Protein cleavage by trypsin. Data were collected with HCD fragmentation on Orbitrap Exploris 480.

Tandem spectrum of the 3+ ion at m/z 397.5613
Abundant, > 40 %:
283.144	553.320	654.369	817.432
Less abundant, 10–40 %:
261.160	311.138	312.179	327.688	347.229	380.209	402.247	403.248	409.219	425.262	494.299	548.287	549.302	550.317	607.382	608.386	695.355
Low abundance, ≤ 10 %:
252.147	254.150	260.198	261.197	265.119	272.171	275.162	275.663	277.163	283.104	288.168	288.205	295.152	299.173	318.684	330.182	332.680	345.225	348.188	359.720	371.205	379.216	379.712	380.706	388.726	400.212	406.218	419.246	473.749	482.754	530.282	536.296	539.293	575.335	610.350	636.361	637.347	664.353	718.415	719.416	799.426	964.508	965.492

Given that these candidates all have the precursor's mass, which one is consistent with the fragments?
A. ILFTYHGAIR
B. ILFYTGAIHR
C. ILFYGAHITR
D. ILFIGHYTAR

Selected: B, ILFYTGAIHR. b and y ions matched: 8 for A, 11 for B, 8 for C and 5 for D.

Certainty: 99%
Fragment ions:
mz,ion
261.16,LF internal
265.12,YT internal
277.16,y5++
283.14,FY-CO internal
295.15,y2-NH3
311.14,FY internal
312.18,y2
318.68,y6-H2O++
327.69,y6++
400.21,y7-H2O++
409.22,y7++
425.26,y3
473.75,y8-H2O++
482.75,y8++
536.30,y5-NH3
539.29,y9++
553.32,y5
636.36,y6-H2O
637.35,y6-NH3
654.37,y6
799.43,y7-H2O
817.43,y7
964.51,y8